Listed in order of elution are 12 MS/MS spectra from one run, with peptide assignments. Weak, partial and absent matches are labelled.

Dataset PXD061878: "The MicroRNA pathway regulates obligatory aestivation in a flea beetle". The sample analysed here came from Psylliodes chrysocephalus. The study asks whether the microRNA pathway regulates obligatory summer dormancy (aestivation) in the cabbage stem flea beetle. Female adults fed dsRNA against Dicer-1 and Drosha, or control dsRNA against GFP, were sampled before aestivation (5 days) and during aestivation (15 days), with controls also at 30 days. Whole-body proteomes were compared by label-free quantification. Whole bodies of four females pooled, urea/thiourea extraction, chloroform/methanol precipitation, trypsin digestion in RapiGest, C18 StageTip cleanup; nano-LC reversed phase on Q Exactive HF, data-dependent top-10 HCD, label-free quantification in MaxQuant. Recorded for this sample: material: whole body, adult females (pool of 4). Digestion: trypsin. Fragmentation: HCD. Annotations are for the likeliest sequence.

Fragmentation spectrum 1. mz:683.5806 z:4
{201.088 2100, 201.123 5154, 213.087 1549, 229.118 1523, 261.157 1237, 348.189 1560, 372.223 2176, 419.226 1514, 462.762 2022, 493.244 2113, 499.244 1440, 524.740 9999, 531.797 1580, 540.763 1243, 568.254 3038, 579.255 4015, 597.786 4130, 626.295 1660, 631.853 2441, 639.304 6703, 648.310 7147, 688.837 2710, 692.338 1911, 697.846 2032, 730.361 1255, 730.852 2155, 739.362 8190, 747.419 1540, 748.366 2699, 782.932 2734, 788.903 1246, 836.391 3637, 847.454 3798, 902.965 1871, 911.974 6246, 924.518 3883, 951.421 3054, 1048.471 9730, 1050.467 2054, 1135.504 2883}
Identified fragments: [(261.157, "y3"), (348.189, "y4"), (419.226, "y5"), (579.255, "y6"), (692.338, "y7"), (836.391, "y9"), (951.421, "y10"), (1048.471, "y11"), (524.740, "y11 2+"), (1135.504, "y12"), (568.254, "y12 2+"), (626.295, "y25 4+"), (540.763, "b10 2+"), (597.786, "b11 2+"), (648.310, "b12 2+"), (697.846, "b13 2+"), (748.366, "b14 2+"), (499.244, "b14 3+"), (639.304, "b12-H2O 2+"), (688.837, "b13-H2O 2+"), (739.362, "b14-H2O 2+"), (788.903, "b15-H2O 2+"), (201.123, "TV internal"), (213.087, "PD internal")]
Leading candidate: INHSGHTGYLNTVTVSPDGSLC[Carbamidomethyl]ASGGK via the M+2 peak
Probability correct: 99%
Next best: n/a
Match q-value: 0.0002; Source protein: Small ribosomal subunit protein RACK1 (PSYICH_LOCUS9786, A0A9P0D1D7); Residues: 186-212; Order taken from the database: I1-N2, H3-L10, G19-S20, G25-K27

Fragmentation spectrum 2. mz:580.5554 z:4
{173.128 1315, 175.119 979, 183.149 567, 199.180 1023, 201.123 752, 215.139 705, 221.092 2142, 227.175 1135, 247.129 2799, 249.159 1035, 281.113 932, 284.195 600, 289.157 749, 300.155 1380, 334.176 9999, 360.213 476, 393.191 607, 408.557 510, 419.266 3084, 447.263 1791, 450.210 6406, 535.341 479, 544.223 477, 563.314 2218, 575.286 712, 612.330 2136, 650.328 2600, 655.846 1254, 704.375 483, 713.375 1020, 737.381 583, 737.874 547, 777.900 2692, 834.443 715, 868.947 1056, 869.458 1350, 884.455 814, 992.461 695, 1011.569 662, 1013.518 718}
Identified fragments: [(869.458, "y7"), (1013.518, "y9"), (612.330, "y11 2+"), (408.557, "y11 3+"), (655.846, "y12 2+"), (737.381, "y13 2+"), (575.286, "b5"), (201.123, "y2-NH3")]
Leading candidate: TKDMVVTAYSPLGSPDRPWAK
Probability correct: 90%
Next best: n/a
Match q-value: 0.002; Source protein: NADP-dependent oxidoreductase domain-containing protein (PSYICH_LOCUS6027, A0A9P0CJZ4); Residues: 202-222; Order taken from the database: T1-V5, V6-A8, P11-L12, G13-S14, P15-K21

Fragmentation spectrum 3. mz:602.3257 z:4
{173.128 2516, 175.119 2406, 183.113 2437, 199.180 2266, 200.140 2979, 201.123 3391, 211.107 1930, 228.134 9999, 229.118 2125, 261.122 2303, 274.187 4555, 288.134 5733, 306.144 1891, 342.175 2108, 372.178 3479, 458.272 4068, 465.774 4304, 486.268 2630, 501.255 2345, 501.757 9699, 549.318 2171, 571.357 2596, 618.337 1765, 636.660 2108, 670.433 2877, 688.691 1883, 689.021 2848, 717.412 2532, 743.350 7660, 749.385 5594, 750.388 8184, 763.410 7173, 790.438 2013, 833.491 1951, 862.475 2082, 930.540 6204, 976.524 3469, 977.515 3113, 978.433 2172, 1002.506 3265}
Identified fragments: [(175.119, "y1"), (274.187, "y2"), (458.272, "y4"), (571.357, "y5"), (833.491, "y7"), (930.540, "y8"), (465.774, "y8 2+"), (228.134, "b2"), (211.107, "b2-NH3"), (200.140, "a2")]
Leading candidate: INLGVGAYRDDNGKPYVLPSVR via the M+3 peak
Probability correct: 55%
Next best: INLGVGAYRDDN[Deamidated]GKPYVLPSVR via the M+2 peak (30%)
A deamidated peptide is hard to tell from a heavier isotope of the unmodified one.
Source protein: Aspartate aminotransferase (PSYICH_LOCUS13423, A0A9P0D3T5); Residues: 54-75

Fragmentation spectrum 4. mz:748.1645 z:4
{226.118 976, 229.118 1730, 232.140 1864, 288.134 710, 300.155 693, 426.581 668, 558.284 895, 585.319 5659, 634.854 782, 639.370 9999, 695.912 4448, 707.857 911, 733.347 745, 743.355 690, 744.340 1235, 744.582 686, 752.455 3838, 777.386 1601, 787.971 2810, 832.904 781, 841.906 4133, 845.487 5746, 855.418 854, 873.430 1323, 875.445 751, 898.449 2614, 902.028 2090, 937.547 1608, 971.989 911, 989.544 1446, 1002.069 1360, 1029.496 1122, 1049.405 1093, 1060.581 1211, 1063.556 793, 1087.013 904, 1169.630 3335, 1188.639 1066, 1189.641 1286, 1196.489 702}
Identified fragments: [(639.370, "y11 2+"), (426.581, "y11 3+"), (695.912, "y12 2+"), (752.455, "y13 2+"), (787.971, "y14 2+"), (845.487, "y15 2+"), (902.028, "y16 2+"), (937.547, "y17 2+"), (1002.069, "y18 2+"), (873.430, "b9"), (558.284, "b11 2+"), (707.857, "b14 2+"), (855.418, "b9-H2O"), (229.118, "LD internal"), (300.155, "ALD internal")]
Leading candidate: EGKGEGTTLIEALDAILPPSRPTEKPLR via the M+1 peak
Probability correct: 90%
Next best: n/a
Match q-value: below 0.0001; Source protein: Elongation factor 1-alpha (PSYICH_LOCUS10810, A0A9P0CXA2); Residues: 220-247; Order taken from the database: E1-L9, P18-R28

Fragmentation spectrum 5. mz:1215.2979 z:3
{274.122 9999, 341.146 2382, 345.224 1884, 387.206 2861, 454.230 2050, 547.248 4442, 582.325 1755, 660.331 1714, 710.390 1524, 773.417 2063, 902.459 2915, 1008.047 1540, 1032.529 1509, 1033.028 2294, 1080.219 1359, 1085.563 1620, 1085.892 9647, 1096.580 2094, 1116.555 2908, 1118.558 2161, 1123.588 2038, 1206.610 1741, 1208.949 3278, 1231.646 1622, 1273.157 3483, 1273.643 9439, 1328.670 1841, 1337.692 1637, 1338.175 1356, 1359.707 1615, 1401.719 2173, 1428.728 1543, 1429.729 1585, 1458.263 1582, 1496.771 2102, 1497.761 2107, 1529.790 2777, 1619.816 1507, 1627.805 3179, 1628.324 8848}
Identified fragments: [(345.224, "y3"), (1118.558, "y10"), (1231.646, "y11"), (1359.707, "y12"), (1496.771, "y13"), (1627.805, "y14"), (1032.529, "y18 2+"), (1273.157, "y23 2+"), (1401.719, "y25 2+"), (1458.263, "y26 2+"), (1628.324, "y29 2+"), (1085.892, "y29 3+"), (1123.588, "y30 3+"), (274.122, "b2"), (387.206, "b3"), (1328.670, "y24-H2O 2+"), (1619.816, "y29-NH3 2+"), (1208.949, "prec-NH3 3+"), (341.146, "PNE internal"), (454.230, "IPNE internal"), (582.325, "PNELK internal"), (1033.028, "y18 2+ isotope")]
Leading candidate: C[Carbamidomethyl]IIPNELKQ[Deamidated]PGVIDSHLVMHQLTC[Carbamidomethyl]NGVLEGIR via the M+2 peak
Probability correct: 80%
Next best: C[Carbamidomethyl]IIPNELKQPGVIDSHLVMHQLTC[Carbamidomethyl]NGVLEGIR via the M+3 peak (5%)
A deamidated peptide is hard to tell from a heavier isotope of the unmodified one.
Source protein: Myosin heavy chain, muscle (PSYICH_LOCUS1747, A0A9P0CBR1); Residues: 671-702

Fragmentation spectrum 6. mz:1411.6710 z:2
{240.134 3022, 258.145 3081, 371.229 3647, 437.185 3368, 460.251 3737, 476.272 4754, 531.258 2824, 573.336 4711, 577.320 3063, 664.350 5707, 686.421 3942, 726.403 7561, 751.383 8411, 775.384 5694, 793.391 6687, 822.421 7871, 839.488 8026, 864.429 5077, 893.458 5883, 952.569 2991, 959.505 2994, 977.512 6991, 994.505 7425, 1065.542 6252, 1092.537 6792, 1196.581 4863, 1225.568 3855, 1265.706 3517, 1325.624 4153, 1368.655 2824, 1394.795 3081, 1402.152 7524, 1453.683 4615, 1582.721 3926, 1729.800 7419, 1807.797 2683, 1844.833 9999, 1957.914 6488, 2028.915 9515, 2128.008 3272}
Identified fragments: [(476.272, "y4"), (577.320, "y5"), (664.350, "y6"), (751.383, "y7"), (822.421, "y8"), (893.458, "y9"), (994.505, "y10"), (1065.542, "y11"), (1196.581, "y12"), (1325.624, "y13"), (1453.683, "y14"), (1582.721, "y15"), (1729.800, "y16"), (1844.833, "y17"), (1957.914, "y18"), (2128.008, "y20"), (258.145, "b2"), (371.229, "b3"), (531.258, "b4"), (793.391, "b6"), (864.429, "b7"), (977.512, "b8"), (1092.537, "b9"), (1368.655, "b11"), (240.134, "b2-H2O"), (775.384, "b6-H2O"), (959.505, "b8-H2O"), (1402.152, "prec-H2O 2+"), (437.185, "LC[Carbamidomethyl]Y internal")]
Leading candidate: EKLC[Carbamidomethyl]YVALDFEQEMATAASSTSLEK via the M+1 peak
Probability correct: 99%
Next best: n/a
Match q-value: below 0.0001; Source protein: Actin (PSYICH_LOCUS13795, A0A9P0D3M3); Residues: 215-239; Order taken from the database: E1-K2, S22-K25

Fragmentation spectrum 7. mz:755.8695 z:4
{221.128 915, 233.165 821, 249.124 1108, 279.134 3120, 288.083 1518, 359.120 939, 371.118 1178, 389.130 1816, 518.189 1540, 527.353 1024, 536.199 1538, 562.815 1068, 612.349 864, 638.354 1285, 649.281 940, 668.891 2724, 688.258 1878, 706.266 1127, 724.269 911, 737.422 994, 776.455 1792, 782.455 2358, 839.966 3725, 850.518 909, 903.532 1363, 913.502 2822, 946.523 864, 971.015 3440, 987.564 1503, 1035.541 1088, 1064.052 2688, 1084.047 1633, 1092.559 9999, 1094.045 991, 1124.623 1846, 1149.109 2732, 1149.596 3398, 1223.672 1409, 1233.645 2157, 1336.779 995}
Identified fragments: [(638.354, "y5"), (737.422, "y6"), (987.564, "y8"), (1124.623, "y9"), (562.815, "y9 2+"), (612.349, "y10 2+"), (1336.779, "y11"), (668.891, "y11 2+"), (782.455, "y13 2+"), (839.966, "y14 2+"), (913.502, "y15 2+"), (971.015, "y16 2+"), (1035.541, "y17 2+"), (1064.052, "y18 2+"), (1092.559, "y19 2+"), (1149.109, "y20 2+"), (1084.047, "y19-NH3 2+"), (706.266, "b7-H2O"), (221.128, "TF-CO internal"), (249.124, "TF internal"), (288.083, "N[Deamidated]GD internal"), (359.120, "GGED internal"), (389.130, "TN[Deamidated]GD internal")]
Leading candidate: STN[Deamidated]GDTFLGGEDFDNILVHHLVSEFKK
Probability correct: 90%
Next best: n/a
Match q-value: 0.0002; Source protein: Heat shock 70 kDa protein cognate 5 (PSYICH_LOCUS1423, A0A9P0G7L8); Residues: 272-298; Order taken from the database: S1-F7, N15-I16, H20-L21, S23-K27

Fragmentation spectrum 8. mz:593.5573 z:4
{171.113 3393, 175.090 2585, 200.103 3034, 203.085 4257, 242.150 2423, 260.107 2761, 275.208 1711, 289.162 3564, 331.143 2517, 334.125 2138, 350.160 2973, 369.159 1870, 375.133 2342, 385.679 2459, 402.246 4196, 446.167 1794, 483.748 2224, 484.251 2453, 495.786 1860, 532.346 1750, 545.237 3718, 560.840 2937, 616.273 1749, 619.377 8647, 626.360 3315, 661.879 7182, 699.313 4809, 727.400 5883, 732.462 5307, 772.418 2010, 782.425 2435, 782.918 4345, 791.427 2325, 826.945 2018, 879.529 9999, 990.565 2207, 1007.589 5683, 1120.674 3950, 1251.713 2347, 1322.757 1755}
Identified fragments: [(275.208, "y2"), (532.346, "y5"), (619.377, "y6"), (732.462, "y7"), (879.529, "y8"), (1007.589, "y9"), (1120.674, "y10"), (560.840, "y10 2+"), (1251.713, "y11"), (626.360, "y11 2+"), (1322.757, "y12"), (661.879, "y12 2+"), (727.400, "y13 2+"), (791.427, "y14 2+"), (826.945, "y15 2+"), (171.113, "b2"), (545.237, "b5"), (616.273, "b6"), (990.565, "y9-NH3"), (495.786, "y9-NH3 2+"), (782.425, "y14-H2O 2+"), (782.918, "y14-NH3 2+"), (699.313, "b7-H2O"), (175.090, "AM-CO internal"), (200.103, "AQ internal"), (203.085, "AM internal"), (242.150, "LQ internal"), (260.107, "MQ internal"), (331.143, "AMQ internal"), (334.125, "MAM internal"), (375.133, "MQD internal"), (446.167, "AMQD internal")]
Leading candidate: VAMQDATAQMAMLQFISSGLKK via the M+2 peak
Probability correct: 99%
Next best: n/a
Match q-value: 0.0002; Source protein: Aconitate hydratase, mitochondrial (PSYICH_LOCUS15597, A0A9P0GMS2); Residues: 102-123; Order taken from the database: V1-A2, M3-D5, S18-L20

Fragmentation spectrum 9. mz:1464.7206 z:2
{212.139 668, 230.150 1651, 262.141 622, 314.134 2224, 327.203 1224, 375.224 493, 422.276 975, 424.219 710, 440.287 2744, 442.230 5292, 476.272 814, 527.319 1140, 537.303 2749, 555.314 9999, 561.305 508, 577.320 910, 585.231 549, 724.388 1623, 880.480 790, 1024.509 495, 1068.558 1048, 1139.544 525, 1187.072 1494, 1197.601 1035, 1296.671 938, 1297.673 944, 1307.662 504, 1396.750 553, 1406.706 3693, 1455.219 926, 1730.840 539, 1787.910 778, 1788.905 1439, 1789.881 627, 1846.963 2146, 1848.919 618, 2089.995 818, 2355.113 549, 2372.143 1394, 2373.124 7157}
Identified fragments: [(262.141, "y2"), (375.224, "y3"), (476.272, "y4"), (577.320, "y5"), (724.388, "y6"), (880.480, "y8"), (1068.558, "y10"), (1197.601, "y11"), (1296.671, "y12"), (1787.910, "y17"), (2372.143, "y22"), (314.134, "b3"), (442.230, "b4"), (555.314, "b5"), (1024.509, "b9"), (1139.544, "b10"), (2355.113, "y22-NH3"), (424.219, "b4-H2O"), (537.303, "b5-H2O"), (527.319, "a5"), (1455.219, "prec-NH3 2+"), (212.139, "TK-H2O internal"), (230.150, "TK internal"), (327.203, "PTK internal"), (440.287, "PTKI internal"), (585.231, "PWGED internal"), (1297.673, "y12 isotope"), (1788.905, "y17 isotope")]
Leading candidate: DPTKIPWGEDGATYVVESTGVFTTIDK via the M+2 peak
Probability correct: 99%
Next best: n/a
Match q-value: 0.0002; Source protein: Glyceraldehyde-3-phosphate dehydrogenase (PSYICH_LOCUS6819, A0A9P0CQT7); Residues: 78-104; Order taken from the database: D1-T3, P6-E9, G11-V15, S18-T19, G20-V21, D26-K27

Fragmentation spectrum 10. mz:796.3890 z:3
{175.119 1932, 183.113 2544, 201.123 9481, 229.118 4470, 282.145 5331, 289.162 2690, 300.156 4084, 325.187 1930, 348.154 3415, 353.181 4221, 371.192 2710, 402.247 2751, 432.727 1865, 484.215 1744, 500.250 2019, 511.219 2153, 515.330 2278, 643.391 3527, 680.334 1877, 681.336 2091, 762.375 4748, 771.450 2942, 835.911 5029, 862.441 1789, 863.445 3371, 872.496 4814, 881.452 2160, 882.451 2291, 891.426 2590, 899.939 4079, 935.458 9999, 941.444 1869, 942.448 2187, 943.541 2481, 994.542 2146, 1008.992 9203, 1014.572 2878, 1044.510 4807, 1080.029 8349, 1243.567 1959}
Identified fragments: [(175.119, "y1"), (289.162, "y2"), (402.247, "y3"), (515.330, "y4"), (643.391, "y5"), (771.450, "y6"), (872.496, "y7"), (943.541, "y8"), (1014.572, "y9"), (762.375, "y14 2+"), (835.911, "y15 2+"), (899.939, "y16 2+"), (935.458, "y17 2+"), (1008.992, "y18 2+"), (1044.510, "y19 2+"), (1080.029, "y20 2+"), (229.118, "b2"), (300.156, "b3"), (371.192, "b4"), (891.426, "y16-NH3 2+"), (282.145, "b3-H2O"), (353.181, "b4-H2O"), (500.250, "b5-H2O"), (201.123, "a2")]
Leading candidate: EVAAFAQFGSDLDAATQQLLNR + a sodium ion in place of a proton (+21.982 Da) (site open)
Probability correct: 90%
Next best: n/a
Source protein: ATP synthase subunit alpha (PSYICH_LOCUS15136, A0A9P0DC57); Residues: 440-461

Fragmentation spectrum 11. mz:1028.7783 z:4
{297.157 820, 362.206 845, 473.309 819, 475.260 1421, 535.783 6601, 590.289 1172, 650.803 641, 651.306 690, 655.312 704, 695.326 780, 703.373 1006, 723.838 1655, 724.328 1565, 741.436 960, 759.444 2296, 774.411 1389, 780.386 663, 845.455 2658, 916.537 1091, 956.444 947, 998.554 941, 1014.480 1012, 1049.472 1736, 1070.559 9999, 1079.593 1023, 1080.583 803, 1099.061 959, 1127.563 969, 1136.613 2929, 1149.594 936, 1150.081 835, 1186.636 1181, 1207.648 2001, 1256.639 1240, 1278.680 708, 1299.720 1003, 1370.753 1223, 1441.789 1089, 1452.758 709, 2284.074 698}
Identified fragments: [(475.260, "y4"), (590.289, "y5"), (703.373, "y6"), (774.411, "y7"), (845.455, "y8"), (1070.559, "y10"), (535.783, "y10 2+"), (1099.061, "y21 2+"), (1149.594, "y22 2+"), (1256.639, "y24 2+"), (362.206, "b3"), (759.444, "b7"), (741.436, "b7-H2O"), (297.157, "PQA internal"), (655.312, "PIEWE internal")]
Leading candidate: IFTIANVPIEWESVDVTPVRGPDGMFGIPQAAIDSVNR via the M+1 peak
Probability correct: 90%
Next best: n/a
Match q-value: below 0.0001; Source protein: Isocitrate dehydrogenase [NAD] subunit, mitochondrial (PSYICH_LOCUS1869, A0A9P0CB02); Residues: 75-112; Order taken from the database: I1-T3, I4-V7, P8-V14, D15-V16, P18-I28, P29-Q30, S35-R38

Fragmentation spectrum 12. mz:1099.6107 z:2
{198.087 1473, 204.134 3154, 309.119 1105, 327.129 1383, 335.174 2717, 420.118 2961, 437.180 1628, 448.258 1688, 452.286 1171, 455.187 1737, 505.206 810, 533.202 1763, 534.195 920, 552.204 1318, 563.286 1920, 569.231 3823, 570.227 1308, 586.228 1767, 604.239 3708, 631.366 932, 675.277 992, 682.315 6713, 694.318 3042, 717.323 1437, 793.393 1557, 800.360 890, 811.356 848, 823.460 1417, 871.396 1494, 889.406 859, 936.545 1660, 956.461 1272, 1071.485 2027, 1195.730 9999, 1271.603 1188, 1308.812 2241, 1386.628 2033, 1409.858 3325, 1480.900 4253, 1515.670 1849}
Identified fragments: [(631.366, "y5"), (1195.730, "y10"), (1308.812, "y11"), (1409.858, "y12"), (1480.900, "y13"), (604.239, "b6"), (717.323, "b7"), (889.406, "b9"), (586.228, "b6-H2O"), (871.396, "b9-H2O"), (420.118, "SGC[Carbamidomethyl]D internal"), (452.286, "LPIQ internal")]
Leading candidate: AISGC[Carbamidomethyl]DIATLPIQLIEELIK via the M+1 peak
Probability correct: 90%
Next best: n/a
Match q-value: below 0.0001; Source protein: Transaldolase (PSYICH_LOCUS3816, A0A9P0G939); Residues: 234-253; Order taken from the database: A1-D6, P11-I15, E16-K20